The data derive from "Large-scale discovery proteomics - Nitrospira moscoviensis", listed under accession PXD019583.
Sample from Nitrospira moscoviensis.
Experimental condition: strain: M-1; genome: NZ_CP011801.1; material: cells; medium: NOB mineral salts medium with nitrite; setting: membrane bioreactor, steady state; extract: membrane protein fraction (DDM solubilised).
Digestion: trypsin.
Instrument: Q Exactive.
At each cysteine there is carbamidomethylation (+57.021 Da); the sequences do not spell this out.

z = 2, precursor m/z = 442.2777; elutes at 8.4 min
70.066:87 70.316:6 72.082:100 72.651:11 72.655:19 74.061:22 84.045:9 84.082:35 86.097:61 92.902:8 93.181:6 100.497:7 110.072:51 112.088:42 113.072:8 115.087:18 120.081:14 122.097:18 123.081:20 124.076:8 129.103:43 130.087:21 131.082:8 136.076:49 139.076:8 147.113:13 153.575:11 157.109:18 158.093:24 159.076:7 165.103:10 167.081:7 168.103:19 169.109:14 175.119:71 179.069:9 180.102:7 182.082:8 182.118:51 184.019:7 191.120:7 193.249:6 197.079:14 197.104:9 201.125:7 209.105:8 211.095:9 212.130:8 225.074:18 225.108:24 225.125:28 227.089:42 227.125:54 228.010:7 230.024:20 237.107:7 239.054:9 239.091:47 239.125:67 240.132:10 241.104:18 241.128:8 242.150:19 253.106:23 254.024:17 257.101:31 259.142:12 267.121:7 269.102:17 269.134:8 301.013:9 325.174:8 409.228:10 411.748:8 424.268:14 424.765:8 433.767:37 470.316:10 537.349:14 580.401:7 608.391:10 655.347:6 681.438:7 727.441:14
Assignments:
y1: 175.119
y7: 727.441
b4: 424.268
b5: 537.349
b6: 608.391
y1-H2O: 157.109
y1-NH3: 158.093
y2-NH3: 259.142
b2-NH3: 197.104
precursor-NH3(2+): 433.767
immonium P: 70.066
immonium T: 74.061
immonium L/I: 86.097
immonium R-NH3: 112.088
Possible sequences:
1. RGPLLATR (confidence 99%)
Mods: none
Calculated mass: 882.5399 Da
Mass error: +1.0 ppm
Protein match: PurE domain-containing protein (NITMOv2_0481, A0A0K2G8K9)
Organism: Nitrospira moscoviensis